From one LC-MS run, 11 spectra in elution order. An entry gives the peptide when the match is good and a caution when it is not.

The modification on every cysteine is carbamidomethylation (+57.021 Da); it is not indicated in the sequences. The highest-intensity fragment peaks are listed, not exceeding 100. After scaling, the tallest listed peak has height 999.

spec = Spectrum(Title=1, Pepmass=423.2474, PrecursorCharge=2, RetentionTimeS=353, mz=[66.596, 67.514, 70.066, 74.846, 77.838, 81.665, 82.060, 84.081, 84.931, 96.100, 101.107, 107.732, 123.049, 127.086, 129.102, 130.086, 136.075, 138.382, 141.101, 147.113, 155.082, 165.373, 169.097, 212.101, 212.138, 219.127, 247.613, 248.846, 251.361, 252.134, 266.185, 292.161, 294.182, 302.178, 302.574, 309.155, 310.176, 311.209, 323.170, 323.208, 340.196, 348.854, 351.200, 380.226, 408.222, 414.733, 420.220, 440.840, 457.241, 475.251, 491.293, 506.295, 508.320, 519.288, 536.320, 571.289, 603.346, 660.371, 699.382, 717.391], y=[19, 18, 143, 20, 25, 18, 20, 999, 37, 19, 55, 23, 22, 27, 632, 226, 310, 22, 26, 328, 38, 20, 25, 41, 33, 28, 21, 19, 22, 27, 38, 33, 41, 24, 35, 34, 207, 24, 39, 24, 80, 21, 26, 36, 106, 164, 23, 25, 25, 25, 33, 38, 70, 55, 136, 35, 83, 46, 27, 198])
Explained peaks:
147.11,y1 +K
310.18,y2 +Y
506.30,y4 +PV
603.35,y5 +P
302.18,y5++
660.37,y6 +G
717.39,y7 +G
340.20,b4
219.13,b5++ +P
536.32,b6 +V
699.38,b7 +Y
129.10,y1-H2O
130.09,y1-NH3
169.10,b2-NH3
323.17,b4-NH3
420.22,b5-NH3
519.29,b6-NH3
101.11,a1
508.32,a6
414.73,prec-NH3++
127.09,internal GP-CO
155.08,internal GP
212.10,internal GGP
252.13,internal GPP
294.18,internal PPV
309.16,internal GGPP
351.20,internal GPPV
457.24,internal PPVY
70.07,imm. P
84.08,imm. K-NH3
136.08,imm. Y
Top hit: KGGPPVYK
Match probability: 99%

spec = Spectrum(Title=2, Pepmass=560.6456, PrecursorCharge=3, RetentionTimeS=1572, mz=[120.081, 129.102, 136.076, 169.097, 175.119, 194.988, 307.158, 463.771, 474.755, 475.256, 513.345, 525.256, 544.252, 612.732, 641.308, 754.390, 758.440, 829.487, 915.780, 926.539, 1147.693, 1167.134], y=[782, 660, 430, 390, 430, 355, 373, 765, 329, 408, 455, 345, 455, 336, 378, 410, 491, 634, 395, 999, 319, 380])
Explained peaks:
175.12,y1 +R
513.35,y4 +PLK
758.44,y7 +GST
829.49,y8 +A
926.54,y9 +P
463.77,y9++
544.25,b5
641.31,b6 +P
754.39,b7 +I
169.10,internal PA
120.08,imm. F
Top hit: TGHFTPIPAGSTPLKR
Match probability: 90%

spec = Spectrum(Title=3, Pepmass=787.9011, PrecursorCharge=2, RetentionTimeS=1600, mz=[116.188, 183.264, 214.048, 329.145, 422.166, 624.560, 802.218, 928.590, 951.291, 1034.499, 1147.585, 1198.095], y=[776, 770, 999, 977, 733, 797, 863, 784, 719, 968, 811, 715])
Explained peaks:
1034.50,y9
1147.59,y10 +L
329.15,b3 +AEQ
Top hit: AEQVLTNADKLGCR
Match probability: 60%
Not ruled out: anything else (prob. 40%)

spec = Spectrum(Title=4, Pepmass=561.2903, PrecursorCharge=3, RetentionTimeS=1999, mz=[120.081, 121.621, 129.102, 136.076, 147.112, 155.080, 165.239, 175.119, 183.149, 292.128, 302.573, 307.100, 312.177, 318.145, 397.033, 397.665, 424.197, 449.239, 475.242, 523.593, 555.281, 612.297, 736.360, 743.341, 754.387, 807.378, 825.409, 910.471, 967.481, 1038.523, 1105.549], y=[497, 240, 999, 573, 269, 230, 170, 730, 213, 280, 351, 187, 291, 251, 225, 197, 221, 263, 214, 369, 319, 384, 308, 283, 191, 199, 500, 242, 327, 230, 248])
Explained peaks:
175.12,y1 +R
312.18,y2 +H
449.24,y3 +H
910.47,y7
967.48,y8 +G
1038.52,y9 +A
555.28,y10++ +A
736.36,y14++
523.59,y15+++ +P
754.39,b15++
475.24,y8-H2O++
183.15,a2
155.08,internal PG
292.13,internal GYA
318.15,internal PGY
120.08,imm. F
136.08,imm. Y
Top hit: LPGYAAAAGFSNIHHR
Match probability: 99%

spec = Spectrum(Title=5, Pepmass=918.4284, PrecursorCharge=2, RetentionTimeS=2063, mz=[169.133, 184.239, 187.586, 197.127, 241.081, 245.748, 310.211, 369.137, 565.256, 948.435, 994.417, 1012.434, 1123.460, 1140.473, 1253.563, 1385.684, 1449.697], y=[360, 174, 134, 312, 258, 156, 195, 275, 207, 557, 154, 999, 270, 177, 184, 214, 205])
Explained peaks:
1012.43,y9
1253.56,y11 +LQ
1449.70,y13 +PV
994.42,y9-H2O
1123.46,y10-NH3
241.08,b2-H2O
369.14,b3-H2O
565.26,b5-H2O
169.13,internal PV-CO
197.13,internal PV
310.21,internal PVL
Top hit: EEQPVLQPM[+15.9949]SQDYGAK
Match probability: 60%
Not ruled out: anything else (prob. 40%)

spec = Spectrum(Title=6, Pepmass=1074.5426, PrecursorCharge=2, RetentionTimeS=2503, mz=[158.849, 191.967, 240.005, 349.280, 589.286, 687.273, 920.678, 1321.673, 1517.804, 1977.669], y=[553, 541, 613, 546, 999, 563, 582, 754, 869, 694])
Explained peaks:
589.29,y5
1321.67,y12
1517.80,y14 +PV
Top hit: M[+15.9949]GAVNAAPVPHLSNALPESEK
Match probability: 60%
Not ruled out: anything else (prob. 40%)

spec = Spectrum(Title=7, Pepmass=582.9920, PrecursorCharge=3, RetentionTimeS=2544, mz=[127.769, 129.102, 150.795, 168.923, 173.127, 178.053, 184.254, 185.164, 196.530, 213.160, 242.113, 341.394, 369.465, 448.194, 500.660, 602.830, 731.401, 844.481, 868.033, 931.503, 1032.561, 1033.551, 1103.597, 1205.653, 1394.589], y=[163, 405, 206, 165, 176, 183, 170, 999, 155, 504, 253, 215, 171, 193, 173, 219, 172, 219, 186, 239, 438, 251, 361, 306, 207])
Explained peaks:
731.40,y6
844.48,y7 +L
931.50,y8 +S
1032.56,y9 +T
1103.60,y10 +A
602.83,y11++ +T
213.16,b2 +VI
129.10,y1-H2O
185.16,a2
Top hit: VIASTATATSLEEAVRK
Match probability: 90%

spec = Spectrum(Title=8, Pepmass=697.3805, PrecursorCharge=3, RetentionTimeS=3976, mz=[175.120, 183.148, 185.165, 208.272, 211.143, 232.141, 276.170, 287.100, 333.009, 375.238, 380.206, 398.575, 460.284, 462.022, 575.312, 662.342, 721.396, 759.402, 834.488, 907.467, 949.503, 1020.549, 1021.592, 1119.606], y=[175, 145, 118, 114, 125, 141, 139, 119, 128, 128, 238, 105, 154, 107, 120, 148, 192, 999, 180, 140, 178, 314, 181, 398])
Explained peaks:
175.12,y1 +R
460.28,y4 +ATI
575.31,y5 +D
662.34,y6 +S
759.40,y7 +P
380.21,y7++
1021.59,b10
949.50,b18-H2O++
183.15,internal PI-CO
211.14,internal PI
Top hit: SKPIPSLALNYFPSDATIR
Match probability: 90%

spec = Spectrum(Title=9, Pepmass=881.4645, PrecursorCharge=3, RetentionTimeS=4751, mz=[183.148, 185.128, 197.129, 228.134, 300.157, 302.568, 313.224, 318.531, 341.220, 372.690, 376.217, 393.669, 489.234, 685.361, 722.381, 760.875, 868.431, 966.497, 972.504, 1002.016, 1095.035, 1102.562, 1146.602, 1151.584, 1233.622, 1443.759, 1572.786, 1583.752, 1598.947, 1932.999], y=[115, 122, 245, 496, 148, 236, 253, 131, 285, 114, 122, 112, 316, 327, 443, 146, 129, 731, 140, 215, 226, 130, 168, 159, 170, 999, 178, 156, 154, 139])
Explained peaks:
685.36,y6
1146.60,y10
1233.62,y11 +S
1443.76,y13 +PL
722.38,y13++
1572.79,y14 +E
868.43,y15++ +Y
966.50,y17++ +PV
1002.02,y18++ +A
1095.04,y20++ +DA
1151.58,y21++ +L
228.13,b3 +GIG
341.22,b4 +I
313.22,a4
197.13,internal PV
300.16,internal LDA
489.23,internal PVYE
Top hit: GIGILDAAPVYEPLSGFEKPEGNLR
Match probability: 90%

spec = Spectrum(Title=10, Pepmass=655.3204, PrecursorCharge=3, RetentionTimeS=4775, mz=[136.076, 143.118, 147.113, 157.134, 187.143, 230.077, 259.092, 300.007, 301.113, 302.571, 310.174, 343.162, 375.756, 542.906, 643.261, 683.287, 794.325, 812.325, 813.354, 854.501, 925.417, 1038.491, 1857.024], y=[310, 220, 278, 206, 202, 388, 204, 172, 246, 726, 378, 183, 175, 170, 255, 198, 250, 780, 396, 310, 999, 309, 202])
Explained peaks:
147.11,y1 +K
310.17,y2 +Y
683.29,y5 +EED
812.33,y6 +E
925.42,y7 +I
1038.49,y8 +L
794.33,y6-H2O
143.12,a2
230.08,internal ND
259.09,internal EE
301.11,internal NDA
343.16,internal IND
136.08,imm. Y
Top hit: AVNDAINDLLIEEEDYK
Match probability: 90%

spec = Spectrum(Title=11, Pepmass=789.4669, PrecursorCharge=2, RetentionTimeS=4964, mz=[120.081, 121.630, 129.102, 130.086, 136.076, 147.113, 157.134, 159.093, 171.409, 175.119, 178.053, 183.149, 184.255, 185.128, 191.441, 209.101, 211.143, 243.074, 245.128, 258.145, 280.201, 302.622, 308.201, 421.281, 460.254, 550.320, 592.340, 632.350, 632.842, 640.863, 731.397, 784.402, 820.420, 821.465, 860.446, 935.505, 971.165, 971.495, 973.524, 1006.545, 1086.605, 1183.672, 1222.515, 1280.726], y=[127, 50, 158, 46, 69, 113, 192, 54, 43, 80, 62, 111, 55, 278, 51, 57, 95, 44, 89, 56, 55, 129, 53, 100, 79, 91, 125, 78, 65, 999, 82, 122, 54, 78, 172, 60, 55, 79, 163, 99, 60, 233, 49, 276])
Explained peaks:
147.11,y1 +K
460.25,y4 +NAQ
731.40,y7 +SLA
860.45,y8 +E
973.52,y9 +L
1086.61,y10 +I
1183.67,y11 +P
592.34,y11++
1280.73,y12 +P
640.86,y12++
185.13,b2 +AI
129.10,y1-H2O
130.09,y1-NH3
258.15,y2-NH3
632.35,y12-NH3++
280.20,b3-H2O
157.13,a2
183.15,internal LP-CO
211.14,internal LP
421.28,internal ILPP
550.32,internal PPILE
Top hit: AILPPILESLANAQK
Match probability: 99%

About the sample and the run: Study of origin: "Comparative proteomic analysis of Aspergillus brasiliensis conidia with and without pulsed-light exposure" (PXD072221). Sampled organism(s): Aspergillus brasiliensis CBS 101740. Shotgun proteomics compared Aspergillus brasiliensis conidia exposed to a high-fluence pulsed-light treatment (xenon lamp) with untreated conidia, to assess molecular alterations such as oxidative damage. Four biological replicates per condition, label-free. Conditions of this sample: strain: CBS 101740; material: conidia; treatment: pulsed light; dose: 1.24 J/cm2. Digestion was done with trypsin. Spectrometer: Q Exactive HF.